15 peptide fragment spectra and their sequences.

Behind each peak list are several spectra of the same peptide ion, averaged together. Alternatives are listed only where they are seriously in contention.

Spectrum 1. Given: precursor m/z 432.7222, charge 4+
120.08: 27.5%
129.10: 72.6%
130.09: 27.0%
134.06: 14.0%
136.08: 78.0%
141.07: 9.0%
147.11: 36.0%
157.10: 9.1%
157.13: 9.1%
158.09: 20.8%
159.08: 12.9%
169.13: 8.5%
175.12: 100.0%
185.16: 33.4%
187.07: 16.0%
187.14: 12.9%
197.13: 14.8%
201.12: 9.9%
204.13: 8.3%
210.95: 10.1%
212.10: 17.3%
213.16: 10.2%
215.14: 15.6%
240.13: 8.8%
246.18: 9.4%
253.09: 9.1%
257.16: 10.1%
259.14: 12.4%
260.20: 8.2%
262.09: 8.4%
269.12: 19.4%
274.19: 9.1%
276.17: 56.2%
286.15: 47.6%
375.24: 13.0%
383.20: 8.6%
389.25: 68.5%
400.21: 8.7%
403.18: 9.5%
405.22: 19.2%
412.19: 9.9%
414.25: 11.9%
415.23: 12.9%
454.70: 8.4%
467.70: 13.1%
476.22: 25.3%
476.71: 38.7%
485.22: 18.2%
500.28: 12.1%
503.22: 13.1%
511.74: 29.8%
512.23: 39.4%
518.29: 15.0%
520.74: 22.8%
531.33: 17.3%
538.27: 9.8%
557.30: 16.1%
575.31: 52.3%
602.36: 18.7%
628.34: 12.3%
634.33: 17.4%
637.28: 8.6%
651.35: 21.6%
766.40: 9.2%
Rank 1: QESTRHTEALGELTR
Reliability: almost certain
Interpreted peaks: 175.12 -> y1 | 276.17 -> y2 | 389.25 -> y3 | 518.29 -> y4 | 575.31 -> y5 | 485.22 -> b8^2 | 520.74 -> b9^2 | 158.09 -> y1-NH3 | 259.14 -> y2-NH3 | 500.28 -> y4-H2O | 557.30 -> y5-H2O | 412.19 -> b7-NH3^2 | 476.22 -> b8-H2O^2 | 476.71 -> b8-NH3^2 | 511.74 -> b9-H2O^2 | 512.23 -> b9-NH3^2

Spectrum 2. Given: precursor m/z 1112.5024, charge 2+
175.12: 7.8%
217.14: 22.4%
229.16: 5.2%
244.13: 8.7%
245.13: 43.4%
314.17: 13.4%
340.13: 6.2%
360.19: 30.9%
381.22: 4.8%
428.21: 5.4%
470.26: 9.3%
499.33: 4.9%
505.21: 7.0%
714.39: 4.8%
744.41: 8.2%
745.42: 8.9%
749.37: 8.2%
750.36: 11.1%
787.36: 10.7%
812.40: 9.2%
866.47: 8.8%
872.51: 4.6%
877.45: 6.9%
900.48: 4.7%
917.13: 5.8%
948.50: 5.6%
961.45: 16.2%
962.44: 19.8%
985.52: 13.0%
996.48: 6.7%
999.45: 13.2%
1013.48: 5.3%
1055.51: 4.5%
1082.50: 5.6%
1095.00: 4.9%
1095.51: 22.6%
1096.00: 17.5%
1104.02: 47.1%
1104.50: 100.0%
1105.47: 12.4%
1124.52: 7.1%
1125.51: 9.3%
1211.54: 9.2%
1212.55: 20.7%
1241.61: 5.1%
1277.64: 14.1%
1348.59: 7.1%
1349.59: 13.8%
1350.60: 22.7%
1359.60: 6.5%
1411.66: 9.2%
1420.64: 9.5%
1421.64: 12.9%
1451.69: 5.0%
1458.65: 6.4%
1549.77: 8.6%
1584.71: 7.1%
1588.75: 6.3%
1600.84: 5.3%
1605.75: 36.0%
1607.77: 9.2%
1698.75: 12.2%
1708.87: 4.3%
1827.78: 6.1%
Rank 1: QVGLEN[+0.9840]YAHSYPDELSGGMR
Reliability: highly likely
Interpreted peaks: 175.12 -> y1 | 749.37 -> y7 | 961.45 -> y9 | 1124.52 -> y10 | 1211.54 -> y11 | 1348.59 -> y12 | 1013.48 -> b9 | 381.22 -> b4-NH3 | 787.36 -> b7-H2O | 1082.50 -> b10-H2O | 1458.65 -> b13-NH3 | 1125.51 -> y10+i

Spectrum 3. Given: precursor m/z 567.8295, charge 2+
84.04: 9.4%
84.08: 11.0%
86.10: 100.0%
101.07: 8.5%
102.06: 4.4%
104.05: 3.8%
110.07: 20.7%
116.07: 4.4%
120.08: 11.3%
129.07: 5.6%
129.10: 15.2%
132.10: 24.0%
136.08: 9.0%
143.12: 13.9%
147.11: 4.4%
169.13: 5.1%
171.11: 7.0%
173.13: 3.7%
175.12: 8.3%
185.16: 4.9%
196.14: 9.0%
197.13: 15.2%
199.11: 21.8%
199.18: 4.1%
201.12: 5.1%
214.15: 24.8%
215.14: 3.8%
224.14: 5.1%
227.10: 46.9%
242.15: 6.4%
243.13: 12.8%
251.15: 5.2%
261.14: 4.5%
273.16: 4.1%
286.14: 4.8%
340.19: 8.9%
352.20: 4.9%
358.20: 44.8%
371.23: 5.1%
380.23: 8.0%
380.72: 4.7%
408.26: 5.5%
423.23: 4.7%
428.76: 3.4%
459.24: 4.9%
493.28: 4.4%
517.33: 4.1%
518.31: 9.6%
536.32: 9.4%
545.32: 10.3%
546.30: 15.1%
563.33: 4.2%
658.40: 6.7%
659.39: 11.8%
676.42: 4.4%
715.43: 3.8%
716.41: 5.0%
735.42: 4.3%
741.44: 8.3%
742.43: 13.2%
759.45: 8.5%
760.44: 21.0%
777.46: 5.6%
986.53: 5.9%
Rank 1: QILAHLTPEL
Reliability: almost certain
Interpreted peaks: 132.10 -> y1 | 261.14 -> y2 | 358.20 -> y3 | 459.24 -> y4 | 242.15 -> b2 | 563.33 -> b5 | 676.42 -> b6 | 777.46 -> b7 | 243.13 -> y2-H2O | 340.19 -> y3-H2O | 224.14 -> b2-H2O | 408.26 -> b4-H2O | 545.32 -> b5-H2O | 546.30 -> b5-NH3 | 273.16 -> b5-H2O^2 | 658.40 -> b6-H2O | 659.39 -> b6-NH3 | 759.45 -> b7-H2O | 760.44 -> b7-NH3 | 380.23 -> b7-H2O^2 | 380.72 -> b7-NH3^2 | 428.76 -> b8-H2O^2 | 986.53 -> b9-NH3 | 493.28 -> b9-H2O^2 | 101.07 -> a1 | 214.15 -> a2 | 171.11 -> int. TP-CO | 197.13 -> int. LT-H2O | 199.11 -> int. TP | 215.14 -> int. LT | 227.10 -> int. PE | 251.15 -> int. HL | 352.20 -> int. HLT | 423.23 -> int. AHLT | 84.04 -> imm. E-H2O | 86.10 -> imm. L/I | 102.06 -> imm. E | 110.07 -> imm. H

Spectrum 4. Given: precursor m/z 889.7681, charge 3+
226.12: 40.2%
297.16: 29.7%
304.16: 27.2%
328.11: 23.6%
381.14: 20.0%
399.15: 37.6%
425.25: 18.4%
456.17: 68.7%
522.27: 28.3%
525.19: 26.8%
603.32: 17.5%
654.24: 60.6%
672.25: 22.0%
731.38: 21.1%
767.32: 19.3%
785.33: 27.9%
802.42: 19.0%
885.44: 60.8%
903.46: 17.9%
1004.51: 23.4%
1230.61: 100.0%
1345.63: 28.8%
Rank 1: Q[-17.0265]DTAGSELLPQAKDPETTAQWIER
Reliability: almost certain
Interpreted peaks: 304.16 -> y2 | 603.32 -> y4 | 731.38 -> y5 | 802.42 -> y6 | 903.46 -> y7 | 1004.51 -> y8 | 1230.61 -> y10 | 1345.63 -> y11 | 885.44 -> y15^2 | 328.11 -> b3 | 399.15 -> b4 | 456.17 -> b5 | 672.25 -> b7 | 785.33 -> b8 | 381.14 -> b4-H2O | 525.19 -> b6-H2O | 654.24 -> b7-H2O | 767.32 -> b8-H2O | 226.12 -> int. PQ | 297.16 -> int. PQA | 425.25 -> int. PQAK

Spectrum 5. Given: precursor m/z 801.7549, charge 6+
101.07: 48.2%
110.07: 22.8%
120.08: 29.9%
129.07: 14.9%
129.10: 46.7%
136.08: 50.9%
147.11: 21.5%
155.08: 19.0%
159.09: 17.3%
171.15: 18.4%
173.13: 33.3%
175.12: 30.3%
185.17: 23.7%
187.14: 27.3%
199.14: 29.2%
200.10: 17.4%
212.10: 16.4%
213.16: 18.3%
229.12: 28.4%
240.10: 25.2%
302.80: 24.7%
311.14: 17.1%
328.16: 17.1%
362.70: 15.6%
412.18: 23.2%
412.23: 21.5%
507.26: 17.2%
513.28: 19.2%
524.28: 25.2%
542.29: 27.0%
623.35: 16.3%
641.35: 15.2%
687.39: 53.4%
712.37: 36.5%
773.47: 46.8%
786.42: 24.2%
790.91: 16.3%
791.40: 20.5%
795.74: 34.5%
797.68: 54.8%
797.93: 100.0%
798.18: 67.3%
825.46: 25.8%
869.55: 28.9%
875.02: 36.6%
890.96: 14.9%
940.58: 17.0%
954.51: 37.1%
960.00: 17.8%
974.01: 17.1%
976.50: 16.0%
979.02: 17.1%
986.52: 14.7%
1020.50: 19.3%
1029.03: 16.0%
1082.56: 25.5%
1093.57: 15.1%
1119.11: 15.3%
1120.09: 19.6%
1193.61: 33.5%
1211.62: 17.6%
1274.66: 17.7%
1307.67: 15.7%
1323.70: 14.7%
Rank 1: QAQTLVTQTAETLTQHQQHRPGGLSLTVTVEQIQQELAQTHQK
Reliability: highly likely
Interpreted peaks: 147.11 -> y1 | 412.23 -> y3 | 513.28 -> y4 | 712.37 -> y6 | 825.46 -> y7 | 954.51 -> y8 | 1082.56 -> y9 | 1323.70 -> y11 | 790.91 -> y13^2 | 890.96 -> y15^2 | 200.10 -> b2 | 328.16 -> b3 | 542.29 -> b5 | 129.10 -> y1-H2O | 311.14 -> b3-NH3 | 412.18 -> b4-NH3 | 524.28 -> b5-H2O | 623.35 -> b6-H2O | 101.07 -> a1 | 212.10 -> int. PGG | 110.07 -> imm. H | 791.40 -> y13^2+i

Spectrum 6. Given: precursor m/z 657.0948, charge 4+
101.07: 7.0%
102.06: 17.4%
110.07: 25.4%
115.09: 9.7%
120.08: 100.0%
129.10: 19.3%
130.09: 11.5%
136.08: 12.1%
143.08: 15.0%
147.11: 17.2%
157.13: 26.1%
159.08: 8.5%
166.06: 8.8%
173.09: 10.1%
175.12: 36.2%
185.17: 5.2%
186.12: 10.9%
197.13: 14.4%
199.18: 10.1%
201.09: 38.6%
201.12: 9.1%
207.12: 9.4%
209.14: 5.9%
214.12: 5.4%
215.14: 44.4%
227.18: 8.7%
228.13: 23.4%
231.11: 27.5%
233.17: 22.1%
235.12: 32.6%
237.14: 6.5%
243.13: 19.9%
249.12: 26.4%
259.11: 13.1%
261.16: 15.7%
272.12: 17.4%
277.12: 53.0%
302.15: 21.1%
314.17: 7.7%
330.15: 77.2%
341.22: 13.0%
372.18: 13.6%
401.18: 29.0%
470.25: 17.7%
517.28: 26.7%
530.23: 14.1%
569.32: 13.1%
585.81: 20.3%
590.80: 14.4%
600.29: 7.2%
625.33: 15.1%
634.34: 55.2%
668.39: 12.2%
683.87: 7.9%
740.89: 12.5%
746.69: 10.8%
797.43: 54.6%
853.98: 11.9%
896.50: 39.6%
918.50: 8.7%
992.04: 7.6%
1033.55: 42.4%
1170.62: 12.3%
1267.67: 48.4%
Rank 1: Q[-17.0265]FAAEIFEILNVPHHVEVVSAHR
Reliability: almost certain
Interpreted peaks: 175.12 -> y1 | 470.25 -> y4 | 569.32 -> y5 | 668.39 -> y6 | 797.43 -> y7 | 896.50 -> y8 | 1033.55 -> y9 | 517.28 -> y9^2 | 1170.62 -> y10 | 585.81 -> y10^2 | 1267.67 -> y11 | 634.34 -> y11^2 | 683.87 -> y12^2 | 740.89 -> y13^2 | 853.98 -> y15^2 | 918.50 -> y16^2 | 992.04 -> y17^2 | 259.11 -> b2 | 330.15 -> b3 | 401.18 -> b4 | 530.23 -> b5 | 625.33 -> y11-H2O^2 | 231.11 -> a2 | 302.15 -> a3 | 115.09 -> int. AA-CO | 143.08 -> int. AA | 159.08 -> int. SA | 173.09 -> int. AE-CO | 186.12 -> int. NV-CO | 197.13 -> int. VP | 199.18 -> int. IL-CO | 201.09 -> int. AE | 207.12 -> int. PH-CO | 209.14 -> int. HV-CO | 214.12 -> int. NV | 215.14 -> int. EI-CO | 227.18 -> int. IL | 228.13 -> int. LN | 233.17 -> int. IF-CO | 235.12 -> int. PH | 237.14 -> int. HV | 243.13 -> int. EI | 249.12 -> int. FE-CO | 261.16 -> int. IF | 272.12 -> int. AAE | 277.12 -> int. FE | 314.17 -> int. AEI | 341.22 -> int. ILN | 372.18 -> int. PHH | 600.29 -> int. PHHVE | 102.06 -> imm. E | 110.07 -> imm. H | 120.08 -> imm. F

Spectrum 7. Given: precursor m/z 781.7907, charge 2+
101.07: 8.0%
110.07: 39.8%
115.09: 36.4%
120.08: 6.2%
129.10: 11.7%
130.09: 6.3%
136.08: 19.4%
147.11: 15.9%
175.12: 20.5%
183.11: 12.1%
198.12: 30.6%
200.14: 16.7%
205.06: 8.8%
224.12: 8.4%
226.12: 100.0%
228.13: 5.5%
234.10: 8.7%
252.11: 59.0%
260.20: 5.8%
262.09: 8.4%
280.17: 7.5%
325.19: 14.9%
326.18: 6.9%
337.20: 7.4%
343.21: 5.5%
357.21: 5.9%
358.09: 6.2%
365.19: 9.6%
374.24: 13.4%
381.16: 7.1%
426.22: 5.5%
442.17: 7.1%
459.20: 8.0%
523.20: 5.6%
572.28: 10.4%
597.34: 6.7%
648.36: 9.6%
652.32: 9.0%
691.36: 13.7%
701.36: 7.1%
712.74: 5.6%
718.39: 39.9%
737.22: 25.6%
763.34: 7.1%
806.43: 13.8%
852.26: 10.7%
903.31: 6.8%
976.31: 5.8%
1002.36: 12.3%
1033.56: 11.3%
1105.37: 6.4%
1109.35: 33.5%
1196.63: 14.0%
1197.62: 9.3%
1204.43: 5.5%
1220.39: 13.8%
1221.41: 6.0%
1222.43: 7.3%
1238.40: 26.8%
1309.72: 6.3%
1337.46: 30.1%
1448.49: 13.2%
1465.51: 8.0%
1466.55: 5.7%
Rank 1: PQVEGAEDYTDSDD plus a sodium ion in place of a proton (+21.982 Da), site not determined
Reliability: almost certain
Interpreted peaks: 358.09 -> y3 | 737.22 -> y6 | 852.26 -> y7 | 1109.35 -> y10 | 1238.40 -> y11 | 1337.46 -> y12 | 1465.51 -> y13 | 226.12 -> b2 | 325.19 -> b3 | 1220.39 -> y11-H2O | 1448.49 -> y13-NH3 | 198.12 -> a2 | 101.07 -> imm. Q | 136.08 -> imm. Y | 1221.41 -> y11-H2O+i

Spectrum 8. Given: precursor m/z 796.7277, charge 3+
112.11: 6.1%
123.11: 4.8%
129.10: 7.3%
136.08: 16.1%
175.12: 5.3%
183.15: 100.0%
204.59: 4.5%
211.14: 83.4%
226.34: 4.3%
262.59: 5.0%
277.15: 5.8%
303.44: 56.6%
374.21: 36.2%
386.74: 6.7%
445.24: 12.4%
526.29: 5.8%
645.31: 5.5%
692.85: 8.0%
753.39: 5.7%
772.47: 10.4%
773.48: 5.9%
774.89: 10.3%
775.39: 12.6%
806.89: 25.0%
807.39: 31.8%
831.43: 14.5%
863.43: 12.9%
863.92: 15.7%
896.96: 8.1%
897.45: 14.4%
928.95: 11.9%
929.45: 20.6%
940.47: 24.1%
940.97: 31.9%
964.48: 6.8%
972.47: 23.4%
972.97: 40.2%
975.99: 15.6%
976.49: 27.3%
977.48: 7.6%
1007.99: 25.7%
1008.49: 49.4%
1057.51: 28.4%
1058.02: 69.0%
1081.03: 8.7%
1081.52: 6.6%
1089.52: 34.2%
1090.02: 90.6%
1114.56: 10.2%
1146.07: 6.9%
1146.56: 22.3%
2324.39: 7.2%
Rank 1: PLYASMLTQAM[+15.9949]DYDRILAGSR
Reliability: highly likely
Interpreted peaks: 175.12 -> y1 | 772.47 -> y7 | 386.74 -> y7^2 | 806.89 -> y14^2 | 863.43 -> y15^2 | 928.95 -> y16^2 | 972.47 -> y17^2 | 1007.99 -> y18^2 | 1089.52 -> y19^2 | 1146.07 -> y20^2 | 211.14 -> b2 | 374.21 -> b3 | 445.24 -> b4 | 774.89 -> y14-CH4SO^2 | 831.43 -> y15-CH4SO^2 | 896.96 -> y16-CH4SO^2 | 940.47 -> y17-CH4SO^2 | 975.99 -> y18-CH4SO^2 | 1057.51 -> y19-CH4SO^2 | 645.31 -> b6-H2O | 183.15 -> a2 | 775.39 -> precursor-CH4SO^3 | 136.08 -> imm. Y | 773.48 -> y7+i | 807.39 -> y14^2+i | 863.92 -> y15^2+i | 897.45 -> y16-CH4SO^2+i | 929.45 -> y16^2+i | 940.97 -> y17-CH4SO^2+i | 972.97 -> y17^2+i | 976.49 -> y18-CH4SO^2+i | 1008.49 -> y18^2+i | 1058.02 -> y19-CH4SO^2+i

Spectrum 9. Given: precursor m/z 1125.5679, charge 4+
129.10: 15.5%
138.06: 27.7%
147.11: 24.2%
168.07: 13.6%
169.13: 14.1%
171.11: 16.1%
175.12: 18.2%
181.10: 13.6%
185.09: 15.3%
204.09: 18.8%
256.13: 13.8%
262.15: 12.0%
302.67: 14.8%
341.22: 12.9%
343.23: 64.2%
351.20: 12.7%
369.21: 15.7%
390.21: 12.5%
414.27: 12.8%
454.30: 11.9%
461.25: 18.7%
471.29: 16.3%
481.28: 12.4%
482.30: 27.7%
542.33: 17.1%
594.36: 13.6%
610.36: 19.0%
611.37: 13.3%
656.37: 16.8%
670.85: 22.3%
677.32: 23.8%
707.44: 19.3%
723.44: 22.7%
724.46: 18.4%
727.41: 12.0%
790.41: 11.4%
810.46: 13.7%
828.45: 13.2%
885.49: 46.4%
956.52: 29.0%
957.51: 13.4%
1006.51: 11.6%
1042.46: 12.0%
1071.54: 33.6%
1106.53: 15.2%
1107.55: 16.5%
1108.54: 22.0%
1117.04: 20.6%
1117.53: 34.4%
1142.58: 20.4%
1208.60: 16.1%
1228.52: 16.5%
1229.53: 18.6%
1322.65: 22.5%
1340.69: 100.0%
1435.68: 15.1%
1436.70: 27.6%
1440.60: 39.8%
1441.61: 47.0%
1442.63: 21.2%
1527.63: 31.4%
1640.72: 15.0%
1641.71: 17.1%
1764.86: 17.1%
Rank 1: QKQILLQIDSLSSGGAAAQSTSGDQSGVAASTTPTADAGTANAGAPVK
Reliability: highly likely
Interpreted peaks: 147.11 -> y1 | 343.23 -> y3 | 414.27 -> y4 | 471.29 -> y5 | 542.33 -> y6 | 656.37 -> y7 | 727.41 -> y8 | 828.45 -> y9 | 885.49 -> y10 | 956.52 -> y11 | 1071.54 -> y12 | 1142.58 -> y13 | 1340.69 -> y15 | 670.85 -> y15^2 | 724.46 -> b6 | 129.10 -> y1-H2O | 1322.65 -> y15-H2O | 481.28 -> b4-NH3 | 594.36 -> b5-NH3 | 707.44 -> b6-NH3 | 171.11 -> int. VA | 957.51 -> y11+i

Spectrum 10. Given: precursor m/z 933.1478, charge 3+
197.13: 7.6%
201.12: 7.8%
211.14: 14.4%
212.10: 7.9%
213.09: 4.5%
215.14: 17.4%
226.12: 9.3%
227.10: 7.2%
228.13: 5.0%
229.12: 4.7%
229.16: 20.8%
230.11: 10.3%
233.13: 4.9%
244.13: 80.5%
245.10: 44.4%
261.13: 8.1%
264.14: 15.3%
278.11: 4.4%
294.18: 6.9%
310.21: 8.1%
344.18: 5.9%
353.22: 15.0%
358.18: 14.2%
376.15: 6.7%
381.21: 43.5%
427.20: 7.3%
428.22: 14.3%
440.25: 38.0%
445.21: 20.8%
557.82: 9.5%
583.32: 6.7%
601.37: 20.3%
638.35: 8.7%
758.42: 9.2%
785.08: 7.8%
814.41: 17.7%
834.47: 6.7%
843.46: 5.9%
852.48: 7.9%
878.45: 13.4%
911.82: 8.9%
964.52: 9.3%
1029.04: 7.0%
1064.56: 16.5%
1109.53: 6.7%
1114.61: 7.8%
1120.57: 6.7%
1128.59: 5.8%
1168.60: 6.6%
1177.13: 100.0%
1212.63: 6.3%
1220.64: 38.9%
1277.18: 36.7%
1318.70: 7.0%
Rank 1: PM[+15.9949]LSPQAELELLETDERLDALLER
Reliability: highly likely
Interpreted peaks: 601.37 -> y5 | 1114.61 -> y9 | 557.82 -> y9^2 | 843.46 -> y14^2 | 964.52 -> y16^2 | 1029.04 -> y17^2 | 1064.56 -> y18^2 | 1128.59 -> y19^2 | 1177.13 -> y20^2 | 1220.64 -> y21^2 | 1277.18 -> y22^2 | 245.10 -> b2 | 358.18 -> b3 | 445.21 -> b4 | 1212.63 -> y10-NH3 | 1168.60 -> y20-NH3^2 | 294.18 -> b3-CH4SO | 381.21 -> b4-CH4SO | 427.20 -> b4-H2O | 911.82 -> precursor-CH4SO^3 | 201.12 -> int. LS | 226.12 -> int. PQ | 229.12 -> int. LD | 233.13 -> int. M[+15.9949]L-CO | 261.13 -> int. M[+15.9949]L | 344.18 -> int. LET

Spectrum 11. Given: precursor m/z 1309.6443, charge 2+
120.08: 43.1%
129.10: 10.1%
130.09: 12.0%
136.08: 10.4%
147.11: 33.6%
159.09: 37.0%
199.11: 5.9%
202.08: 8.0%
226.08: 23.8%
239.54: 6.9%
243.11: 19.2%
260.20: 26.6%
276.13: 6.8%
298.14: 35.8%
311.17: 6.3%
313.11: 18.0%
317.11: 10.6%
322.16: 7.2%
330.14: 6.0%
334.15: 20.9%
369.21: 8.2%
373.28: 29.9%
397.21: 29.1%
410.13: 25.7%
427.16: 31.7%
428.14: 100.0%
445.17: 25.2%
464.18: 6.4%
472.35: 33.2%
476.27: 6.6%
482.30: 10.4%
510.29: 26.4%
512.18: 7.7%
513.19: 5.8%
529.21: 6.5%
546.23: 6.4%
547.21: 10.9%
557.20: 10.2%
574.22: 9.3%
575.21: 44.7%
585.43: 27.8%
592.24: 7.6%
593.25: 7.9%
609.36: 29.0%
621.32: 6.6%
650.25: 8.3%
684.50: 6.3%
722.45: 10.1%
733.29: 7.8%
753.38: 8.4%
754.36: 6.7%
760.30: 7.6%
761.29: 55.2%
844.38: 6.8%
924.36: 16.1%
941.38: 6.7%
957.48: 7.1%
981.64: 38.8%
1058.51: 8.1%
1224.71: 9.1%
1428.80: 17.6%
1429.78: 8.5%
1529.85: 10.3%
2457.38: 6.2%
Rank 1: QNSDFWYFTGFN[+0.9840]EPEAVLVLIK
Reliability: almost certain
Interpreted peaks: 147.11 -> y1 | 260.20 -> y2 | 373.28 -> y3 | 472.35 -> y4 | 585.43 -> y5 | 684.50 -> y6 | 981.64 -> y9 | 1429.78 -> y13 | 243.11 -> b2 | 330.14 -> b3 | 445.17 -> b4 | 592.24 -> b5 | 941.38 -> b7 | 129.10 -> y1-H2O | 130.09 -> y1-NH3 | 226.08 -> b2-NH3 | 313.11 -> b3-NH3 | 427.16 -> b4-H2O | 428.14 -> b4-NH3 | 574.22 -> b5-H2O | 575.21 -> b5-NH3 | 760.30 -> b6-H2O | 761.29 -> b6-NH3 | 924.36 -> b7-NH3 | 202.08 -> int. NS | 298.14 -> int. PEA | 317.11 -> int. NSD | 334.15 -> int. FW | 397.21 -> int. PEAV | 464.18 -> int. NSDF | 510.29 -> int. PEAVL | 609.36 -> int. PEAVLV | 120.08 -> imm. F | 136.08 -> imm. Y | 159.09 -> imm. W

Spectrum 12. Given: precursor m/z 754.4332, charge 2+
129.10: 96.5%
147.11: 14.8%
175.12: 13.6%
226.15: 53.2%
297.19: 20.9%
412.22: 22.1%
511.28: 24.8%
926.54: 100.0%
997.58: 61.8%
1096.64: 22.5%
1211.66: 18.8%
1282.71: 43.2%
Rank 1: PKADVAPSNLAIVGR
Reliability: highly likely
Interpreted peaks: 175.12 -> y1 | 926.54 -> y9 | 997.58 -> y10 | 1096.64 -> y11 | 1211.66 -> y12 | 1282.71 -> y13 | 226.15 -> b2 | 297.19 -> b3 | 412.22 -> b4 | 511.28 -> b5

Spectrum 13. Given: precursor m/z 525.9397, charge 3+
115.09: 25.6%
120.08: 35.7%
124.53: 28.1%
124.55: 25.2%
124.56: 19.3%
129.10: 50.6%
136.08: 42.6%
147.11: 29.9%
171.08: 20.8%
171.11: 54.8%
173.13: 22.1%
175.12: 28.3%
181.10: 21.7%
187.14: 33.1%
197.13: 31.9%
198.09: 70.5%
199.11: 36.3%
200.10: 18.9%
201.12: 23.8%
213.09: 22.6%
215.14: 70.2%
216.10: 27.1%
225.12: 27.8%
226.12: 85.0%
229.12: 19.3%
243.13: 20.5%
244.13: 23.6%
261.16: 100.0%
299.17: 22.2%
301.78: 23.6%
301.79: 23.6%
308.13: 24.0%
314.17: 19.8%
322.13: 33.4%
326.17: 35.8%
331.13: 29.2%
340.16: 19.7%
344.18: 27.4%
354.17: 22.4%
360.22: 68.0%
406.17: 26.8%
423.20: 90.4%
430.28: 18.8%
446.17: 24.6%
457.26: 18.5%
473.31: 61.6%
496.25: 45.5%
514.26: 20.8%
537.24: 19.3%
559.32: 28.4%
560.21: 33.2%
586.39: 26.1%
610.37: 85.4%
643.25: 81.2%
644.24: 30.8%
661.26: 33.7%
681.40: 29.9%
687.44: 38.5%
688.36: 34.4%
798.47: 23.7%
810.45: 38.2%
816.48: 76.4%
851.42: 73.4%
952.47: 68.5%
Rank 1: PSTC[+57.0215]NTVETLLVNK
Reliability: almost certain
Interpreted peaks: 147.11 -> y1 | 261.16 -> y2 | 360.22 -> y3 | 473.31 -> y4 | 586.39 -> y5 | 687.44 -> y6 | 816.48 -> y7 | 446.17 -> b4 | 560.21 -> b5 | 661.26 -> b6 | 129.10 -> y1-H2O | 244.13 -> y2-NH3 | 798.47 -> y7-H2O | 643.25 -> b6-H2O | 326.17 -> int. ETL-H2O | 344.18 -> int. ETL | 457.26 -> int. ETLL | 644.24 -> b6-H2O+i

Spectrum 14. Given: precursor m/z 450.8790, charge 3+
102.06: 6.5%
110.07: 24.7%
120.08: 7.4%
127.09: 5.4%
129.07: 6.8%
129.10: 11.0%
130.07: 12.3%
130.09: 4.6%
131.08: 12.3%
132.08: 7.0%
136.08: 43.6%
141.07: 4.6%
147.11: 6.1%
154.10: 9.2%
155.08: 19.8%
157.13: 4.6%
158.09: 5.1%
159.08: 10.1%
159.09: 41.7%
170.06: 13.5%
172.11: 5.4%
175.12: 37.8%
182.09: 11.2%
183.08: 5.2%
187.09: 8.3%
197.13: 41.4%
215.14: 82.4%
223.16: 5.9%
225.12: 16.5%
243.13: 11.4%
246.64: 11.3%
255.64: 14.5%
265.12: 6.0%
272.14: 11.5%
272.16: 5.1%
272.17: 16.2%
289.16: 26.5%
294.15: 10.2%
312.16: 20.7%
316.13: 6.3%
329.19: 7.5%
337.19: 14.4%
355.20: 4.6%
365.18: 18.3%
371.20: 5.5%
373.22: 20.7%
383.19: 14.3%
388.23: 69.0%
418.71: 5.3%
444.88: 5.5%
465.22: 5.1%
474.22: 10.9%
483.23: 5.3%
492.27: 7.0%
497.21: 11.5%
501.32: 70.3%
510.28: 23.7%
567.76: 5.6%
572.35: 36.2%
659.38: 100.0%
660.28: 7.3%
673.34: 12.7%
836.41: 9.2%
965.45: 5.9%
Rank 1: QAWEYYHTPR
Reliability: almost certain
Interpreted peaks: 175.12 -> y1 | 272.17 -> y2 | 373.22 -> y3 | 510.28 -> y4 | 255.64 -> y4^2 | 673.34 -> y5 | 836.41 -> y6 | 418.71 -> y6^2 | 965.45 -> y7 | 483.23 -> y7^2 | 158.09 -> y1-NH3 | 492.27 -> y4-H2O | 246.64 -> y4-H2O^2 | 474.22 -> y7-H2O^2 | 567.76 -> y8-NH3^2 | 182.09 -> b2-H2O | 183.08 -> b2-NH3 | 497.21 -> b4-H2O | 660.28 -> b5-H2O | 172.11 -> a2 | 444.88 -> precursor-H2O^3 | 102.06 -> imm. E | 110.07 -> imm. H | 136.08 -> imm. Y | 159.09 -> imm. W

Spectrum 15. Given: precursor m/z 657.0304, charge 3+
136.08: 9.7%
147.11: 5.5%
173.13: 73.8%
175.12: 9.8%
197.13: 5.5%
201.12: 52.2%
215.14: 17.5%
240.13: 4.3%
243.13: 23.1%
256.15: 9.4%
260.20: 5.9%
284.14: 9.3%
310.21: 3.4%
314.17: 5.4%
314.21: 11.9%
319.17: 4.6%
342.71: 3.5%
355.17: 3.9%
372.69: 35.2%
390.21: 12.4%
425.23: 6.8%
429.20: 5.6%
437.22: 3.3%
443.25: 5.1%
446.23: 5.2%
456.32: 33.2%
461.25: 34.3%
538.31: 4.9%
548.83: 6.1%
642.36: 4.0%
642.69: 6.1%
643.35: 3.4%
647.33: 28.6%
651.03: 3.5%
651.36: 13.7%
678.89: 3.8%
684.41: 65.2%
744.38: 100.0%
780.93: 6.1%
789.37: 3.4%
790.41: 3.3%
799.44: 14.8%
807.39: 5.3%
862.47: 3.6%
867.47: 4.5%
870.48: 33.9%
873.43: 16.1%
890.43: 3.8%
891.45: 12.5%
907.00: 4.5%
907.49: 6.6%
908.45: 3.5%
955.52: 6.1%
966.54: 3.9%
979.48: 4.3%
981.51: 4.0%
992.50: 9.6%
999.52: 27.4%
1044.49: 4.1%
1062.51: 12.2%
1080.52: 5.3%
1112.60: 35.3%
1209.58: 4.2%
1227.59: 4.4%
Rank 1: RASAGRITAVIPYFGYAR
Reliability: highly likely
Interpreted peaks: 175.12 -> y1 | 873.43 -> y7 | 437.22 -> y7^2 | 907.00 -> y17^2 | 548.83 -> b11^2 | 678.89 -> b13^2 | 780.93 -> b15^2 | 862.47 -> b16^2 | 425.23 -> b5-H2O | 867.47 -> b9-NH3 | 966.54 -> b10-NH3 | 651.03 -> precursor-H2O^3 | 651.36 -> precursor-NH3^3 | 136.08 -> imm. Y | 907.49 -> y17^2+i

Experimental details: Source organism: Escherichia coli. Note that fragmentation was by HCD.